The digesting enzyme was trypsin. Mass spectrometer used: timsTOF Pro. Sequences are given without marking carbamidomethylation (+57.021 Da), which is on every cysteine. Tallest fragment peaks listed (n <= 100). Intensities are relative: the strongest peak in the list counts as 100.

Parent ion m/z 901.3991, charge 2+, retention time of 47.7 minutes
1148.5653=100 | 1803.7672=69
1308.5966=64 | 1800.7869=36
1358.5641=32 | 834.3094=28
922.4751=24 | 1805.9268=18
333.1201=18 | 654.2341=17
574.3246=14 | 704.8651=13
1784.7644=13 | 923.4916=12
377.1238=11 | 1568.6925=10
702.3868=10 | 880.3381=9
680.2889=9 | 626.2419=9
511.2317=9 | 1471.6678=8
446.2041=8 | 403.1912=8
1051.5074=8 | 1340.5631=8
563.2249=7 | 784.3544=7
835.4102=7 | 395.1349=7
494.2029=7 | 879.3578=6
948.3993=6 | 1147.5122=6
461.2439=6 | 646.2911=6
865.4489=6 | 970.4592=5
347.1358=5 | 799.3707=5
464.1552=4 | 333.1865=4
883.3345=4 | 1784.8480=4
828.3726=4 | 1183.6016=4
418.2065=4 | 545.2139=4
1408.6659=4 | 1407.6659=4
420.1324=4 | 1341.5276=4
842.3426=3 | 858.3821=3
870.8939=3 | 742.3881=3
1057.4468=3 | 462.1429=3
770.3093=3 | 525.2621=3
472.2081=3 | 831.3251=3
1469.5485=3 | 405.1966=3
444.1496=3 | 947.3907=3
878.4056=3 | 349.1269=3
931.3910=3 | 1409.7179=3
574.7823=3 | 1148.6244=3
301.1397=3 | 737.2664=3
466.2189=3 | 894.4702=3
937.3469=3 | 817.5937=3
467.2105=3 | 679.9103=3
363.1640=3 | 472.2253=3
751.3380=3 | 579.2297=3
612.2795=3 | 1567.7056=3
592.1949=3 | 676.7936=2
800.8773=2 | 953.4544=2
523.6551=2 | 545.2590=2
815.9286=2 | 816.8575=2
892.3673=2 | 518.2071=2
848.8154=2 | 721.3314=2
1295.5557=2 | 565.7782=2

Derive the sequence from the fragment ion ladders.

The 2+ precursor at m/z 901.3991 corresponds to a neutral mass of 1800.784 Da.

From the C-terminus, the y series, with water plus one proton (19.018) as its origin:
y 333.1865: +314.1687 = a gap consistent with K + W
y 461.2439: +128.0574 = Q
y 574.3246: +113.0807 = L/I
y 702.3868: +128.0622 = Q
y 865.4489: +163.0621 = Y
y 922.4751: +57.0262 = G
y 1051.5074: +129.0323 = E
y 1148.5653: +97.0579 = P
y 1308.5966: +160.0313 = C(+57.02)
y 1407.6659: +99.0693 = V
y 1567.7056: +160.0397 = C(+57.02)
Subtracting the last y ion from MH+: 234.09 = a gap consistent with A + Y, or F + S, or M(+15.99) + S

Reading from the N-terminal end, the b series starts at a proton (1.007):
b 395.1349: +394.1276 = a gap (residues unknown)
b 494.2029: +99.0680 = V
b 654.2341: +160.0312 = C(+57.02)
b 880.3381: +226.1040 = a gap consistent with E + P
b 937.3469: +57.0088 = G

Sequence with mass gaps: [234.09]CVCPEGYQLQ[314.1687]. Leu and Ile weigh the same, so both are written L.

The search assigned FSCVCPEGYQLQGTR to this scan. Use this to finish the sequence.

- FS: calculated 234.100, observed 234.09
- GTR: calculated 314.170, observed 314.1687
The peptide's calculated mass is 1800.792 Da.

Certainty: 99%
Peaks accounted for: y10 1148.5653, y11 1308.5966, y8 922.4751, b5 654.2341, y5 574.3246, b3-H2O 377.1238, y6 702.3868, b7 880.3381, a5 626.2419, y9 1051.5074, y13++ 784.3544, b3 395.1349, b4 494.2029, y4 461.2439, y11-NH3++ 646.2911, y7 865.4489, int(SCV) 347.1358, y3 333.1865, y12 isotope 1408.6659, y12 1407.6659, int(CVC) 420.1324, int(CPEG) 444.1496, y10++ 574.7823, b8 937.3469, y13 1567.7056, y10-H2O++ 565.7782